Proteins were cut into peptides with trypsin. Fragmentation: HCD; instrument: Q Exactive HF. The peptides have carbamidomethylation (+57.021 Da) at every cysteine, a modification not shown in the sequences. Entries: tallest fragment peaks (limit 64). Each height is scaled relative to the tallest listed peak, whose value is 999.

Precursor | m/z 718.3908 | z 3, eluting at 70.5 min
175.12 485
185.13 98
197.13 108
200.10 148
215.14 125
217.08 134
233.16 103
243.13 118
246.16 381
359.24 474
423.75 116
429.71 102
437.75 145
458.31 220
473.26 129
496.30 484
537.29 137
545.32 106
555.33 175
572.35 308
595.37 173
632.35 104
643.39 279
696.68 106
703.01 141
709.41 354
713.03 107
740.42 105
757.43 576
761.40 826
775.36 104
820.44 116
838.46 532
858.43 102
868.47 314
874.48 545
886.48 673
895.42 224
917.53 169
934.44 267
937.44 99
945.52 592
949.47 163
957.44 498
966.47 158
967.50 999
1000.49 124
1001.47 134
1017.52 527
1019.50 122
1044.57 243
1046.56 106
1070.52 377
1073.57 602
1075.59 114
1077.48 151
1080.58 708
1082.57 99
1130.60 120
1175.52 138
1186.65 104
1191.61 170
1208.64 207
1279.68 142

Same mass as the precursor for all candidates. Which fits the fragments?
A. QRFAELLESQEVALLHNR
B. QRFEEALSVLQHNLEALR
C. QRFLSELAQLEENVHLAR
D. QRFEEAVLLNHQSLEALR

C.

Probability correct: 99%
Interpreted peaks:
y1	175.12
LA internal	185.13
AQ internal	200.10
EL-CO internal	215.14
SE internal	217.08
EL internal	243.13
y2	246.16
y3	359.24
b7++	437.75
b8++	473.26
y4	496.30
b9++	537.29
b4	545.32
y5	595.37
b5	632.35
y6	709.41
b6	761.40
y7-H2O	820.44
y7	838.46
b7	874.48
b8	945.52
y8	967.50
b9	1073.57
y9	1080.58
b10	1186.65
y10-NH3	1191.61
y10	1208.64
y11	1279.68